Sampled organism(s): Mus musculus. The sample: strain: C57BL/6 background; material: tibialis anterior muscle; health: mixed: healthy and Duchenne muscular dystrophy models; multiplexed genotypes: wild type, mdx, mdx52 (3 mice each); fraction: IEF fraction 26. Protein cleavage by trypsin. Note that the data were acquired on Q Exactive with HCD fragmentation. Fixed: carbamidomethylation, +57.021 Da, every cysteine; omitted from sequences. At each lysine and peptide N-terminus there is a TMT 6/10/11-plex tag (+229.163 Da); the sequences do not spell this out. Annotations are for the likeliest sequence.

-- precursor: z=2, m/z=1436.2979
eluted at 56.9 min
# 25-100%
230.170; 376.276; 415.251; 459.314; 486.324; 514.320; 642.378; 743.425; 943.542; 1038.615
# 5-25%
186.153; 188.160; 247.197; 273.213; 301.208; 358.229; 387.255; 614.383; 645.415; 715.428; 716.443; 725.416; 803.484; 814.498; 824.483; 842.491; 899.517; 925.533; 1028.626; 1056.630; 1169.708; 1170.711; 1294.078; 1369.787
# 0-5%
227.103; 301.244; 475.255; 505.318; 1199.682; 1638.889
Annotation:
y1 376.276
b1 301.208
b2 358.229
b3 415.251
b4 514.320
b5 642.378
b6 743.425
b7 842.491
b8 943.542
b9 1056.630
b10 1169.708
y2-CH4SO 459.314
y4-CH4SO 645.415
y6-CH4SO 803.484
y10-CH4SO 1199.682
y12-CH4SO 1369.787
y15-CH4SO 1638.889
b6-H2O 725.416
b7-H2O 824.483
b8-H2O 925.533
b9-H2O 1038.615
a1 273.213
a3 387.255
a4 486.324
a5 614.383
a6 715.428
a7 814.498
a9 1028.626
internal PE 227.103
intact tag 230.170
b10 isotope 1170.711
Rank 1: AGGVQTVTLIPGDGIGPEISASVM[+15.9949]K, probability 0.45 / AGGVQTVTLIP[+15.9949]GDGIGPEISASVMK, probability 0.40
The peaks do not settle the modification site.
Organism: Mus musculus
Neutral mass: 2870.581 Da